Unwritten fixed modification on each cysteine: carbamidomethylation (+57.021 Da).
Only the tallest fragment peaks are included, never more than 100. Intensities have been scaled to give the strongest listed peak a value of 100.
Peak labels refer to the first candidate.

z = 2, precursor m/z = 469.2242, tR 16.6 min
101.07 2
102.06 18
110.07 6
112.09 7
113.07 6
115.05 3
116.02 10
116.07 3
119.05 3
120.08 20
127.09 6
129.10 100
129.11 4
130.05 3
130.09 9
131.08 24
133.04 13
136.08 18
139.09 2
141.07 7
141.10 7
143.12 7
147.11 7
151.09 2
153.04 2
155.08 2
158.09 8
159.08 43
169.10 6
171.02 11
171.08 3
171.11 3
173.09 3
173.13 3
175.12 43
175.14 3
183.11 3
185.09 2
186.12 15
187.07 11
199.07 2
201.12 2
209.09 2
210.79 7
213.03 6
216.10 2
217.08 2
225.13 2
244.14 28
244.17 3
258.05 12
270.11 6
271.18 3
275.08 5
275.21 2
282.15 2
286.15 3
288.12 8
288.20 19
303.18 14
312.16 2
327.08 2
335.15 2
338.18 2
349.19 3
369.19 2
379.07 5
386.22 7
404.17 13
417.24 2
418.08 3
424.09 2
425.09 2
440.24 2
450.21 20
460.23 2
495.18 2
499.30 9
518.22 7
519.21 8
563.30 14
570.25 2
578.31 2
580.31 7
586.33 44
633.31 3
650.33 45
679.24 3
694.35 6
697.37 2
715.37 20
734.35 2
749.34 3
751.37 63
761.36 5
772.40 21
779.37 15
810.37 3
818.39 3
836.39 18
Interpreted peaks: {"y1": 175.12, "y2": 303.18, "y3": 450.21, "y4": 563.30, "y4²⁺": 282.15, "y5": 650.33, "y6": 779.37, "y7": 836.39, "b2": 159.08, "b3": 288.12, "y1-NH3": 158.09, "y2-NH3": 286.15, "y3-CH4SO": 386.22, "y4-CH4SO": 499.30, "y5-CH4SO": 586.33, "y5-NH3": 633.31, "y6-CH4SO": 715.37, "y6-H2O": 761.36, "y7-CH4SO": 772.40, "y7-H2O": 818.39, "b2-H2O": 141.07, "b3-H2O": 270.11, "a2": 131.08, "Imm-Q": 101.07, "Imm-E": 102.06, "Imm-R-NH3": 112.09, "Imm-R": 129.11}
Best match: TGESLM[+15.9949]QR
P(correct): 0.99
Calculated monoisotopic mass: 936.4335 Da
Error: +0.4 ppm
Explained intensity: 43%
Backbone bonds with an ion: 7 of 7
Taxon: Clostridioides difficile
Precursor neutral mass: 936.434 Da

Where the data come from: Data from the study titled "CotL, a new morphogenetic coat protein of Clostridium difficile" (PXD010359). Sample species: Clostridioides difficile 630. Sample details: strain: 630; material: spores; extract: total spore proteins, urea 8 M. The enzyme used for digestion was trypsin. Which instrument and fragmentation? Q Exactive HF and HCD.